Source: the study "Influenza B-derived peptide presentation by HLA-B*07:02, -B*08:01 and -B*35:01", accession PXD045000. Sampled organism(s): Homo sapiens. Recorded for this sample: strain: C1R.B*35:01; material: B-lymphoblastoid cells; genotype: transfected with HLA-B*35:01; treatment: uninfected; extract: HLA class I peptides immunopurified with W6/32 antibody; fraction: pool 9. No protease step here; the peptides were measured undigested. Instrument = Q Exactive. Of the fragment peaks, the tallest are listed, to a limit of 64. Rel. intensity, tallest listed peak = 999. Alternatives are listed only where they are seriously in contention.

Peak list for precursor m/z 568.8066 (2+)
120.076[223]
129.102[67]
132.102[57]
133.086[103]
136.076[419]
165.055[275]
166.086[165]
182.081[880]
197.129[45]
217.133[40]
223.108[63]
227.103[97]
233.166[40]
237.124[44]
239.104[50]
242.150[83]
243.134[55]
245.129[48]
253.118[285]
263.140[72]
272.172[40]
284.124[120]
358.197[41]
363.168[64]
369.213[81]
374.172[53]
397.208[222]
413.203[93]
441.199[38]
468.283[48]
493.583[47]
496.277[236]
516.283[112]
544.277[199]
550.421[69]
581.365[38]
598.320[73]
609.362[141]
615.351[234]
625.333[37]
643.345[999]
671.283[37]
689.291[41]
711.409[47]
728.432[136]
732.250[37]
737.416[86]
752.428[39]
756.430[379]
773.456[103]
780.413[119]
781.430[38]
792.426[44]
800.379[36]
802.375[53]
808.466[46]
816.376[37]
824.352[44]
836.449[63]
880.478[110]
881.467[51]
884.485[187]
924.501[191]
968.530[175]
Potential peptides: {"FPEGLVIQAY": 0.99}
PTMs: none
Precursor error: +6.4 ppm
Explained intensity: 61%
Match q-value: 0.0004
Species: Homo sapiens
Observed mass: 1135.599 Da
Order taken from the database: F1-P2, G4-L5
Identified fragments: 136.08 -> imm Y, 182.08 -> y1, 217.13 -> a2, 227.10 -> internal PE, 242.15 -> internal IQ, 245.13 -> b2, 253.12 -> y2, 284.12 -> internal PEG, 363.17 -> y3-H2O, 374.17 -> b3, 397.21 -> internal PEGL, 496.28 -> internal PEGLV, 516.28 -> a5, 544.28 -> b5, 609.36 -> internal PEGLVI, 615.35 -> a6, 625.33 -> b6-H2O, 643.35 -> b6, 728.43 -> a7, 756.43 -> b7, 884.49 -> b8